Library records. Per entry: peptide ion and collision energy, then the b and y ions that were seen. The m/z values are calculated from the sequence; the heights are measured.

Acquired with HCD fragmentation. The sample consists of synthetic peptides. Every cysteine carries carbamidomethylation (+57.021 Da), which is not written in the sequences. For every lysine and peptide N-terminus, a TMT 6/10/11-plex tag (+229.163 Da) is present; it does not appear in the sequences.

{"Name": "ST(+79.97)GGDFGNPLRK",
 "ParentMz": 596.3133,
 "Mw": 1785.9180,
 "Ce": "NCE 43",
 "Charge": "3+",
 "mz_array": [266.692,317.202,323.234,371.760,376.276,428.782,457.293,498.216,530.827,588.340,616.851,645.362,727.286,742.514,913.578,1060.646],
 "intensity_array": [2,21,1,16,67,3,5,3,100,4,2,17,10,5,3,2],
 "assignment": ["y2 2+","b1","y3 2+","y4 2+","y1","y5 2+","y6 2+","b2","y7 2+","y8 2+","y9 2+","y10 2+","b5","y4","y6","y7"]}

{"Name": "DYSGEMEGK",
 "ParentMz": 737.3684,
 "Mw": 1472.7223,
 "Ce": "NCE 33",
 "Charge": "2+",
 "mz_array": [345.197,376.276,433.297,508.260,562.340,595.292,652.314,693.380,781.357,822.423,879.444,912.397,966.476,1041.440,1098.461,1129.540],
 "intensity_array": [98,27,100,55,43,35,21,60,76,16,52,34,61,67,15,81],
 "assignment": ["b1","y1","y2","b2","y3","b3","b4","y4","b5","y5","y6","b6","y7","b7","b8","y8"]}

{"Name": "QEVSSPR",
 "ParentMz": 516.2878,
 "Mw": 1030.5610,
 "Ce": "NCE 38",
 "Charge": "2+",
 "mz_array": [175.119,272.172,358.229,487.271,545.304,586.340,673.372,674.347,760.404],
 "intensity_array": [84,45,61,90,77,68,74,60,100],
 "assignment": ["y1","y2","b1","b2","y5","b3","b4","y6","b5"]}

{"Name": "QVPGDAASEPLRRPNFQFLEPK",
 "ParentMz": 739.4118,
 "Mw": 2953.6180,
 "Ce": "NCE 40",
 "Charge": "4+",
 "mz_array": [120.081,237.168,358.229,376.276,457.297,473.328,536.300,602.371,611.371,624.367,698.375,715.455,725.896,726.398,743.750,747.397,752.927,785.092,797.435,828.106,833.450,862.524,866.473,868.473,909.495,936.046,955.505,1084.547,1172.634,1241.656,1249.671],
 "intensity_array": [25,7,59,46,63,100,2,17,3,25,4,12,3,45,33,5,3,3,15,11,29,12,11,9,8,7,6,9,5,8,10],
 "assignment": ["F immonium","y2 2+","b1","y1","b2","y2","b13 3+","y3","b4","y13 3+","b17 3+","y4","b12 2+","b5","y17 3+","b18 3+","y10 2+","b19 3+","b6","b20 3+","y20 3+","y5","y21 3+","b7","b15 2+","y13 2+","b8","b9","y18 2+","b20 2+","y20 2+"]}

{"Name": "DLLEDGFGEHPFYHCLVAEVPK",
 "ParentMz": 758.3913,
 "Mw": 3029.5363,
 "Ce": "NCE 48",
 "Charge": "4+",
 "mz_array": [237.168,345.197,376.276,458.281,473.328,571.365,572.397,671.827,700.408,720.354,772.477,793.888,815.435,853.412,872.456,875.420,1019.525,1076.546,1205.589,1342.648,1343.680],
 "intensity_array": [6,25,52,28,100,25,7,23,15,7,3,11,26,2,22,8,8,10,24,5,3],
 "assignment": ["y2 2+","b1","y1","b2","y2","b3","y3","b10 2+","b4","b11 2+","y5","b12 2+","b5","b20 3+","b6","b13 2+","b7","b8","b9","b10","y21 2+"]}

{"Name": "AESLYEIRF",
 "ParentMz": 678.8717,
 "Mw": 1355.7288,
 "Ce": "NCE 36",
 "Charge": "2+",
 "mz_array": [166.086,301.207,322.187,364.192,430.250,435.271,517.282,564.314,596.332,630.366,727.377,793.429,840.461,922.472,927.493,1035.556,1056.536],
 "intensity_array": [4,11,5,2,17,53,19,2,19,52,5,47,5,100,20,13,17],
 "assignment": ["y1","b1","y2","y5 2+","b2","y3","b3","y4","b8 2+","b4","y5","b5","y6","b6","y7","b7","y8"]}

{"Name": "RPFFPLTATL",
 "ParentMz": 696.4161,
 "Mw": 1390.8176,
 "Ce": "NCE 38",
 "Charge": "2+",
 "mz_array": [132.102,233.150,304.187,386.271,405.234,437.760,494.303,544.826,580.345,615.371,630.393,630.869,762.440,777.461,874.514,987.598,1088.645,1159.682,1260.730],
 "intensity_array": [14,61,1,25,1,76,64,100,62,5,8,23,3,20,3,13,11,8,1],
 "assignment": ["y1","y2","y3","b1","y4","b5 2+","b6 2+","b7 2+","b8 2+","y6","b3","b9 2+","y7","b4","b5","b6","b7","b8","b9"]}

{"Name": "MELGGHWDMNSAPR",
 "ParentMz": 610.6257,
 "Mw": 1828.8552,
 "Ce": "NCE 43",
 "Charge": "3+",
 "mz_array": [175.119,272.172,343.209,361.211,427.723,430.241,490.253,520.763,544.284,578.276,603.337,643.797,660.359,675.324,717.380,790.351,854.439,976.431,1227.532],
 "intensity_array": [18,25,11,29,15,16,69,3,16,22,24,1,59,49,100,37,8,24,2],
 "assignment": ["y1","y2","y3","b1","b6 2+","y4","b2","b7 2+","y5","b8 2+","b3","b9 2+","b4","y6","b5","y7","b6","y8","y11"]}

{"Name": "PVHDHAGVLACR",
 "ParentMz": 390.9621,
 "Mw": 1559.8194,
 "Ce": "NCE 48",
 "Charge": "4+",
 "mz_array": [175.119,272.484,282.179,327.223,335.150,339.692,406.187,408.222,426.291,443.740,472.251,519.271,563.350,675.361,678.377],
 "intensity_array": [77,2,19,7,38,33,79,57,100,6,5,22,29,2,83],
 "assignment": ["y1","b5 3+","b3 2+","b1","y2","b4 2+","y3","b5 2+","b2","b6 2+","b7 2+","y4","b3","y6","b4"]}

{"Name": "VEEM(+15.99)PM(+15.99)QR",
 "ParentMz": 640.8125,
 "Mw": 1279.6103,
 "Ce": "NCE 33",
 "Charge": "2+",
 "mz_array": [175.119,303.178,329.239,458.281,547.266,587.324,694.301,734.359,823.344,952.386],
 "intensity_array": [55,15,57,57,22,100,15,72,14,18],
 "assignment": ["y1","y2","b1","b2","y4","b3","y5","b4","y6","y7"]}

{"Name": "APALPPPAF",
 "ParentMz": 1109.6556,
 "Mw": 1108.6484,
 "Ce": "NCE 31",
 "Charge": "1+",
 "mz_array": [237.123,301.207,334.176,398.260,431.229,469.297,528.282,582.381,641.366,679.434,809.456],
 "intensity_array": [1,23,10,3,47,47,75,100,1,9,2],
 "assignment": ["y2","b1","y3","b2","y4","b3","y5","b4","y6","b5","y8"]}

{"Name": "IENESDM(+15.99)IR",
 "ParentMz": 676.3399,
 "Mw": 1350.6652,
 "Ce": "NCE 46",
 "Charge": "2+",
 "mz_array": [175.119,288.203,343.254,435.238,472.297,586.340,715.382,802.414,917.441],
 "intensity_array": [100,20,41,2,40,36,29,11,67],
 "assignment": ["y1","y2","b1","y3","b2","b3","b4","b5","b6"]}